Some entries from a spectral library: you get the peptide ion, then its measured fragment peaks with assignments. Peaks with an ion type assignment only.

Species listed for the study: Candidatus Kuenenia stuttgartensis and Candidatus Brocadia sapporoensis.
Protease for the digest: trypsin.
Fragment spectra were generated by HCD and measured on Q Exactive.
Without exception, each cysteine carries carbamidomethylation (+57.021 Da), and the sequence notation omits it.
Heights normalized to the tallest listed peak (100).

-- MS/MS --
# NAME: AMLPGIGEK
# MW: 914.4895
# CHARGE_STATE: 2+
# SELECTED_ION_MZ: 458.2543
m/z (Th)	norm. int.	ion
70.066	37	imm(P)
84.045	5	imm(E-H2O)
84.082	24	imm(K-NH3)
86.097	100	imm(L/I)
102.056	5	imm(E)
104.054	5	imm(M)
127.087	56	int(PG-CO)
129.103	31	y1-H2O
130.087	8	y1-NH3
143.118	3	int(GI-CO)
147.113	13	y1
155.082	13	int(PG)
171.113	2	int(GI)
175.091	61	a2
187.073	2	int(GE)
203.086	51	b2
258.146	2	y2-H2O
268.167	8	int(LPG)
300.672	15	y6(2+)
325.188	4	int(PGIG)
333.178	15	y3
446.262	5	y4
454.230	8	int(PGIGE)
503.284	10	y5
582.325	4	y6-H2O
600.337	41	y6
713.422	8	y7
Confidence: near certain, 99%